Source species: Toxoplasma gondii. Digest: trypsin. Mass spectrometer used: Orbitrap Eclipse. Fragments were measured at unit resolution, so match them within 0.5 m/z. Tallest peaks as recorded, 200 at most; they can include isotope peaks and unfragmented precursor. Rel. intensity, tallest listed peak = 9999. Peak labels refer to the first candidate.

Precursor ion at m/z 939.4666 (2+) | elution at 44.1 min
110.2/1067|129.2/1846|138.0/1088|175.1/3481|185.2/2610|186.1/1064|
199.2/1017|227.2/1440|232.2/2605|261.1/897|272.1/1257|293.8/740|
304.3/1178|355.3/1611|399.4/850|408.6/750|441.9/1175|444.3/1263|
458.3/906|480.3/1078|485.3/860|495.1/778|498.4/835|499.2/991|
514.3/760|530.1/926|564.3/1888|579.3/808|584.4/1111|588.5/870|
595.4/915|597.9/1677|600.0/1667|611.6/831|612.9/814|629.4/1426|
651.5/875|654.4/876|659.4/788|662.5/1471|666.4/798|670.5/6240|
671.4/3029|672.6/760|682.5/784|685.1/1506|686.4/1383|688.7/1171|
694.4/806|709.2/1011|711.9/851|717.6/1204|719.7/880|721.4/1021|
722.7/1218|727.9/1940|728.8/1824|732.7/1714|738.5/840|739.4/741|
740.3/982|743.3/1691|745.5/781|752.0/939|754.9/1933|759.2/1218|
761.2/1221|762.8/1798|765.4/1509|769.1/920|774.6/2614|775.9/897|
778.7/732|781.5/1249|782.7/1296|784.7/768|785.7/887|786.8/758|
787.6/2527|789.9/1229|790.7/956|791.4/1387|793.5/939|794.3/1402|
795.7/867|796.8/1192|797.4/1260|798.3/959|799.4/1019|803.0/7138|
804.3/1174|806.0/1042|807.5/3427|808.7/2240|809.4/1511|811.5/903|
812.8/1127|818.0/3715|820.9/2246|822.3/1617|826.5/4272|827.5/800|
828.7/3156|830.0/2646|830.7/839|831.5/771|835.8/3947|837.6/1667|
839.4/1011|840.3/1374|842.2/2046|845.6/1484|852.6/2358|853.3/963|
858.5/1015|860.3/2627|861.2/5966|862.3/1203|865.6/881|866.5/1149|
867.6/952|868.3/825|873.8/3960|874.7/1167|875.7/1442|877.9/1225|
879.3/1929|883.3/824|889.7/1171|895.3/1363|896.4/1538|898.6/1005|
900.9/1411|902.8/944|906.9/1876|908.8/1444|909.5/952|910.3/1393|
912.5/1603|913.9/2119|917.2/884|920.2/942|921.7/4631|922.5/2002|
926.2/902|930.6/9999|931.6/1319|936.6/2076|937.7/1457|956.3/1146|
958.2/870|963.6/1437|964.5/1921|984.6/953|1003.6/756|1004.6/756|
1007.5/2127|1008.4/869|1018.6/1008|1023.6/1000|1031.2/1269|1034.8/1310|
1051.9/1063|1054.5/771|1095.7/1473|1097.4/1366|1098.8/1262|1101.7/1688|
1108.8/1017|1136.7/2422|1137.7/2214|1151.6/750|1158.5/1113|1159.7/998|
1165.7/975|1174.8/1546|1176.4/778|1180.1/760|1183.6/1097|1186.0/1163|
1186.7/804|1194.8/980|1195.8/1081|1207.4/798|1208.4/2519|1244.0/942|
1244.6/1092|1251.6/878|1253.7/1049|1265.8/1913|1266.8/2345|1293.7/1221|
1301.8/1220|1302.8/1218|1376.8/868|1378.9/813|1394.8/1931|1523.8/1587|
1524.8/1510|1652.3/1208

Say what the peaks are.
y1 +R: 175.1
y2 +G: 232.2
y4 +LV: 444.3
y6 +PE: 670.5
y7 +H: 807.5
y8 +E: 936.6
y9 +A: 1007.5
y10 +E: 1136.7
y12 +EE: 1394.8
y13 +E: 1523.8
y14²⁺ +Q: 826.5
b2 +LI: 227.2
b3 +Q: 355.3
b5-H2O: 595.4
b9-NH3: 1054.5
a2: 199.2
precursor-H2O²⁺: 930.6
immonium H: 110.2
y6 M+1: 671.4
y8 M+1: 937.7
y9 M+1: 1008.4
y13 M+1: 1524.8

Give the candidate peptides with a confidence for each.
LIQEEEEAEHPELVGR
How sure: 0.99
Other candidates: none close

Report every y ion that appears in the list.
y1, y2, y4, y6, y7, y8, y9, y10, y12, y13 and y14.